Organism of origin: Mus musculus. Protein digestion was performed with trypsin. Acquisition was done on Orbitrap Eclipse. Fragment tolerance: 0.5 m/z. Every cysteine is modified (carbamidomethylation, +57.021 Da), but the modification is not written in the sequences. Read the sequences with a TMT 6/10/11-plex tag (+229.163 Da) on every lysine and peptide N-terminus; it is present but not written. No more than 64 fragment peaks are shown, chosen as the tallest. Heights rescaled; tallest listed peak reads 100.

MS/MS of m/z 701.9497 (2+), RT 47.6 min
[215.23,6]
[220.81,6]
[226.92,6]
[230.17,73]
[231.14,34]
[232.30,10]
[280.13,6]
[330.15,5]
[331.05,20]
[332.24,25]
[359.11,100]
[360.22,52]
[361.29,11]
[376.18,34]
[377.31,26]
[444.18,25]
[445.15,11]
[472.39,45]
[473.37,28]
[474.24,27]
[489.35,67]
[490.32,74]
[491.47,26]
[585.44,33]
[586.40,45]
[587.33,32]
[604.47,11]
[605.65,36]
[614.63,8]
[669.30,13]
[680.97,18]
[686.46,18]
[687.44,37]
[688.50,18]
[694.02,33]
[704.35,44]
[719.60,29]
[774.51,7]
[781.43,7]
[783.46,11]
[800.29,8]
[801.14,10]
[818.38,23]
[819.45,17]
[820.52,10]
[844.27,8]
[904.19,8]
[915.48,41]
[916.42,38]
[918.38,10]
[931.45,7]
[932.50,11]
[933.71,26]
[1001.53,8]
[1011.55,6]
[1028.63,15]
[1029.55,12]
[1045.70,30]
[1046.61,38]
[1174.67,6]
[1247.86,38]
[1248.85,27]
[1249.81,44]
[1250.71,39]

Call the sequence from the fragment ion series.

Precursor (2+) at m/z 701.9497: neutral mass 1401.885 Da.

For the y series, read from the C-terminus and start from water plus a proton (19.018):
y1 376.18: +357.16 = K(+229.16)
y2 489.35: +113.17 = L/I
y3 604.47: +115.12 = D
y5 818.38: +213.91 = a mass that would fit D + V, or L/I + T
y6 931.45: +113.07 = L/I
What remains between the final y ion and the whole peptide (MH+)? 471.44 = a mass that would fit E + L/I, or N + Q, after taking off the terminal +229.16

b series, N-terminal end first, starting from the mass of a proton (1.007):
b1 359.11: +358.10 = E with the terminal +229.16
b2 472.39: +113.28 = L/I
b3 585.44: +113.05 = L/I
b4 686.46: +101.02 = T

From b 686.46, y 604.47 and the neutral mass: 112.97 = L/I

We match the spectrum to EILTIDLK, calculated mass 1401.885 Da. Note that the steps do not separate L from I.

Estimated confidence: 0.99
Fragment assignments: {"331.05": "a1", "359.11": "b1", "376.18": "y1", "444.18": "a2", "472.39": "b2", "489.35": "y2", "585.44": "b3", "604.47": "y3", "686.46": "b4", "781.43": "b5-H2O", "818.38": "y5", "931.45": "y6"}